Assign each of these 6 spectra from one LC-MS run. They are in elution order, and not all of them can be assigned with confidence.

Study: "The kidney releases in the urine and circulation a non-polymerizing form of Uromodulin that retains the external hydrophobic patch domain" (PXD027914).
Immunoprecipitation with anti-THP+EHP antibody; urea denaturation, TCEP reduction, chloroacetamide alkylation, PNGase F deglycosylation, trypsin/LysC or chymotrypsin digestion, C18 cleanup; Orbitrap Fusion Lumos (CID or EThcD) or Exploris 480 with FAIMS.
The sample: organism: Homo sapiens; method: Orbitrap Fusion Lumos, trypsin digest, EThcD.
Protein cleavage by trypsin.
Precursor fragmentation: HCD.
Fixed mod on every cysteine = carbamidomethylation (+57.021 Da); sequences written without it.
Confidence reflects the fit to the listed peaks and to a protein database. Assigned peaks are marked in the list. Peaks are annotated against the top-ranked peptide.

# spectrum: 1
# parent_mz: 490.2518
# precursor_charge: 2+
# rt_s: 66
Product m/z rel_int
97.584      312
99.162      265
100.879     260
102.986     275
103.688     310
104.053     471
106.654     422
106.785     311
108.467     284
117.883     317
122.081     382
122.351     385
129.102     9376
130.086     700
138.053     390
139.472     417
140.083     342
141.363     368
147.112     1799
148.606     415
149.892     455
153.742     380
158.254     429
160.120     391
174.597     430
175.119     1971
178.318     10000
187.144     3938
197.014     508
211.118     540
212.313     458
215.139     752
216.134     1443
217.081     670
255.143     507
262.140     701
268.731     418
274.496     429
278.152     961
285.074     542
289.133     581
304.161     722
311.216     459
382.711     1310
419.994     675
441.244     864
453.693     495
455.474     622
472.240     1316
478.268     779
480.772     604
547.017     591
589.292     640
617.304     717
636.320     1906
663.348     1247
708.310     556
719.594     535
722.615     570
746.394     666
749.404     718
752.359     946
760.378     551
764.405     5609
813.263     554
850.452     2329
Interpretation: not identified

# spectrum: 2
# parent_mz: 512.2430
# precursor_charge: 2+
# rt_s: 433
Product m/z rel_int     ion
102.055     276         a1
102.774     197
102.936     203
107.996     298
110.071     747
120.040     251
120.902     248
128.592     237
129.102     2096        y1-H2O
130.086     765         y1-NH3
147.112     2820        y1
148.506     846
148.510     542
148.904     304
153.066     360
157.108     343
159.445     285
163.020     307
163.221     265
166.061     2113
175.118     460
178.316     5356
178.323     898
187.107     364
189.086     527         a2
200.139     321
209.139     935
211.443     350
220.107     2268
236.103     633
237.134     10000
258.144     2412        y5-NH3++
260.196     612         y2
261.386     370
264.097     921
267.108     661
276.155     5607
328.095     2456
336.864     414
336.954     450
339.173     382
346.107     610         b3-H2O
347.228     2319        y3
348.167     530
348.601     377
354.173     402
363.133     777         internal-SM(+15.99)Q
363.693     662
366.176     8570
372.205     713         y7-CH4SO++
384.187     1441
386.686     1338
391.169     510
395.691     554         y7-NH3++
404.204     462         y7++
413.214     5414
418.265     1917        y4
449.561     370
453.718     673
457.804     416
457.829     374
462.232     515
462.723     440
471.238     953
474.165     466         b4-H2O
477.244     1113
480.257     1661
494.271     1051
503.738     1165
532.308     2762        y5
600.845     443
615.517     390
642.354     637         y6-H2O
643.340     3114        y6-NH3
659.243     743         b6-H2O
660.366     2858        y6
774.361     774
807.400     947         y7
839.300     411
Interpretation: ESM(+15.99)QNASLK
Confidence in the match: 50%
Other candidates: ESM(+15.99)QNASIK 50%
The I/L forms fit the peaks equally well.

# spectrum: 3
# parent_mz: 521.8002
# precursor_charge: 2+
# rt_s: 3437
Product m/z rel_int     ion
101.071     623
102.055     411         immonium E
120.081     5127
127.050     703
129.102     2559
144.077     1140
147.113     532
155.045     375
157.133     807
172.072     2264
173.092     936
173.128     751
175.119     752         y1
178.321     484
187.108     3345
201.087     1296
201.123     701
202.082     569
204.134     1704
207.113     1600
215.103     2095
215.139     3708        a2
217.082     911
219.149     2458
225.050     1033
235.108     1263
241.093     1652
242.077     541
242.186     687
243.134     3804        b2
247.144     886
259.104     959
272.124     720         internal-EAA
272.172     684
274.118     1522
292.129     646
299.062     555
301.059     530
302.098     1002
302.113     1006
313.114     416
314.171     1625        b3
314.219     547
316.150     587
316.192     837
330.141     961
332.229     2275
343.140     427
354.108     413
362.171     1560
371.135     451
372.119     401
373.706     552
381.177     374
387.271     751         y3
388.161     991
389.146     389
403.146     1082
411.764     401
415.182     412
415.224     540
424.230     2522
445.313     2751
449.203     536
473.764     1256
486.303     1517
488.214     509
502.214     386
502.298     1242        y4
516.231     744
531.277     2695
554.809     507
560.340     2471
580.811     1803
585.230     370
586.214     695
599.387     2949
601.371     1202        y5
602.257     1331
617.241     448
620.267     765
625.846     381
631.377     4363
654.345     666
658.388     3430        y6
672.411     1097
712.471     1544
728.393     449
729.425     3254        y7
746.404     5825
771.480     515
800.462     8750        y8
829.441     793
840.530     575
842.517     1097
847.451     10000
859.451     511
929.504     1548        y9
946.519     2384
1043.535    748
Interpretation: LEAAGVDIVR
Confidence in the match: 98%
Monoisotopic mass: 1041.5819 Da; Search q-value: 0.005
Another precursor seems to contribute: NGSFVDVTDADLKGK (3+, m/z 522.60): 147.113 = y1; 172.072 = b2; 204.134 = y2; 259.104 = b3; 332.229 = y3; 445.313 = y4; 560.340 = y5; 620.267 = b6; 631.377 = y6; 746.404 = y7; 847.451 = y8; 946.519 = y9

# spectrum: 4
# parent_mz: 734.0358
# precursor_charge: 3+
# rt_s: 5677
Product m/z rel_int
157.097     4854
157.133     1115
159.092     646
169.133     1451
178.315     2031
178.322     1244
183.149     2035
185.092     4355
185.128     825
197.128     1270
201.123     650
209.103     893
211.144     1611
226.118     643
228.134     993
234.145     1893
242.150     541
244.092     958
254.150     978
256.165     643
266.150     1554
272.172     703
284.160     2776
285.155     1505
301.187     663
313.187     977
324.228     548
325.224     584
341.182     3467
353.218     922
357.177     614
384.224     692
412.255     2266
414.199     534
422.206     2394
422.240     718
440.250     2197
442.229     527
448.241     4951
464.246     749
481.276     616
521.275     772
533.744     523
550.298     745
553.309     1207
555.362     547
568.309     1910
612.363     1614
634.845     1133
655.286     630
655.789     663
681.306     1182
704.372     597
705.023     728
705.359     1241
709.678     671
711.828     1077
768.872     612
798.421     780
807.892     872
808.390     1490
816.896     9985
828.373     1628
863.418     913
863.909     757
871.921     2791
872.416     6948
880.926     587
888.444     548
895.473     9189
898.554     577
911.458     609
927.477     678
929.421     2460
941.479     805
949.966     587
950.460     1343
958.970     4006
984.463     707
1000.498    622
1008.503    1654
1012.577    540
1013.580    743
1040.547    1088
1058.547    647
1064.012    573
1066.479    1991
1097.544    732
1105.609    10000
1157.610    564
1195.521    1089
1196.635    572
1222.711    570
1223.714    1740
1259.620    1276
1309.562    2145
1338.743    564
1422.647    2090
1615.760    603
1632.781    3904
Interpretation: no peptide assigned

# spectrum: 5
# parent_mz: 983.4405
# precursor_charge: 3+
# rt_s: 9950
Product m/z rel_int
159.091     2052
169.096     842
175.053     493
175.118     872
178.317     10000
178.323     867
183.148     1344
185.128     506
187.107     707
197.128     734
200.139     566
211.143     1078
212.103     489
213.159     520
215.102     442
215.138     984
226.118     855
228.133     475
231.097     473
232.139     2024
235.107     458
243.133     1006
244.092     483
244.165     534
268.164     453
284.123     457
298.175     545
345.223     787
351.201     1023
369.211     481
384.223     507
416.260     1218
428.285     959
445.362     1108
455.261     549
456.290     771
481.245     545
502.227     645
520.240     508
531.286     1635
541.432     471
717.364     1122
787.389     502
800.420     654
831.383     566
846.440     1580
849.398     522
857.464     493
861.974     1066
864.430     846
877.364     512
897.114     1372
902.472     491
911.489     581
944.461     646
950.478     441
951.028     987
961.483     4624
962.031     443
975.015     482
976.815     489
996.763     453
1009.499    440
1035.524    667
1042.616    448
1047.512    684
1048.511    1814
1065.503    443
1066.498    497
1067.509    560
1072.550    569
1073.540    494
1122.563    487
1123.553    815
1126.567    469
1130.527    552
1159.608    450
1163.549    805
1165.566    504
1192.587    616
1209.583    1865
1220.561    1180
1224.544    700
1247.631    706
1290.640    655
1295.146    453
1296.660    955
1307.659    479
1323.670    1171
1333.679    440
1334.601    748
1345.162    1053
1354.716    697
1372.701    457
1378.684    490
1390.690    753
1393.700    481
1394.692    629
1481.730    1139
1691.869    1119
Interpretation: none found

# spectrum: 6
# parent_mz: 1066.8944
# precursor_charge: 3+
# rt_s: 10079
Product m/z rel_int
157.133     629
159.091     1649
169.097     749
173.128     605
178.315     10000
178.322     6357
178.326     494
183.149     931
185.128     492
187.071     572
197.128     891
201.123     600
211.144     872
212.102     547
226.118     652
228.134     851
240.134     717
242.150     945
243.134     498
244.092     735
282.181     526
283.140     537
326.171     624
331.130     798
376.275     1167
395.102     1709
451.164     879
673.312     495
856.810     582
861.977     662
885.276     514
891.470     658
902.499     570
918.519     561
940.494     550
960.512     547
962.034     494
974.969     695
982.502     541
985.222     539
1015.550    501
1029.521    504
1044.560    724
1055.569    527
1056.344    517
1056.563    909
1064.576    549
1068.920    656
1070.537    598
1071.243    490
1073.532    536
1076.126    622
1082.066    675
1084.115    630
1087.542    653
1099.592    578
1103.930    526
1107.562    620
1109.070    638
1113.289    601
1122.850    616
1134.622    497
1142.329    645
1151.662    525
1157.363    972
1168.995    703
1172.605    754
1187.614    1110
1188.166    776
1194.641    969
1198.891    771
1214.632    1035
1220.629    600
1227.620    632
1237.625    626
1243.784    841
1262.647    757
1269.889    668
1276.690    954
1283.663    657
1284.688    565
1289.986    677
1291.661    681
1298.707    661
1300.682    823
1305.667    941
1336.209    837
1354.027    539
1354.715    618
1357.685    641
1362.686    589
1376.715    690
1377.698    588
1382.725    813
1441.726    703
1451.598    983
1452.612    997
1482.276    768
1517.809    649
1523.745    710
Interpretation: unidentified